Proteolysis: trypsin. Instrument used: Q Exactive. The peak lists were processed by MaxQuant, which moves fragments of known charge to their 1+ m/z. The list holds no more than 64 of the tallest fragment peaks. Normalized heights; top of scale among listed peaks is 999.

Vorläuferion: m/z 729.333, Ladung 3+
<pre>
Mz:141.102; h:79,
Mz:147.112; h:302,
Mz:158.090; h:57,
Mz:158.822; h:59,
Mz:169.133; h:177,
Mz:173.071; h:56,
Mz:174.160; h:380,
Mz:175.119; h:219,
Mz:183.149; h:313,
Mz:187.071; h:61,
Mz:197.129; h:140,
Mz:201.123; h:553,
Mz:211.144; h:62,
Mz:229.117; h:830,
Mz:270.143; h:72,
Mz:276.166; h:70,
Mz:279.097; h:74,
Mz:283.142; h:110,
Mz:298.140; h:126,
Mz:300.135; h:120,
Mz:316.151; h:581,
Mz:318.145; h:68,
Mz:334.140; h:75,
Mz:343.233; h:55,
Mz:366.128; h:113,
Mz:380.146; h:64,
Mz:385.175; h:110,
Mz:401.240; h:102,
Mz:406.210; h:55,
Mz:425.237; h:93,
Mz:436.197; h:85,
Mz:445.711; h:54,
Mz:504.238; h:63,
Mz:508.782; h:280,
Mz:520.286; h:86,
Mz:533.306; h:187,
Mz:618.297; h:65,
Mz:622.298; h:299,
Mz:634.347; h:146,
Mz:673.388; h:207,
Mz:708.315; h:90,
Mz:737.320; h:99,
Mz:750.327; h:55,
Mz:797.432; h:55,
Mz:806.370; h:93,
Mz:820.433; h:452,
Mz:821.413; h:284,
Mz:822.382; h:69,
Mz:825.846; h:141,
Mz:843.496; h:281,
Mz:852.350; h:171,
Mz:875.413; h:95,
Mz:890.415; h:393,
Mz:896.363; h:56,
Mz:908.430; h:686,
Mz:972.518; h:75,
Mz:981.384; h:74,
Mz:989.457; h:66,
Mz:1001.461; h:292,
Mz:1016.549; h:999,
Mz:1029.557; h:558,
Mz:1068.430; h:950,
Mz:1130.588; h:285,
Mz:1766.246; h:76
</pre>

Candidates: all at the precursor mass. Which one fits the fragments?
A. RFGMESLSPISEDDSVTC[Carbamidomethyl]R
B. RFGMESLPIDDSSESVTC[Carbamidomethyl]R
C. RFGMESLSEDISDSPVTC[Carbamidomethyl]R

A.

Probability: 99%
Fragment annotation: 158.090 is y1-NH3, 175.119 is y1, 436.197 is y3, 445.711 is b8-H2O(2+), 622.298 is y5, 708.315 is b6, 737.320 is y6, 852.350 is y7, 890.415 is b8-H2O, 908.430 is b8, 981.384 is y8, 1068.430 is y9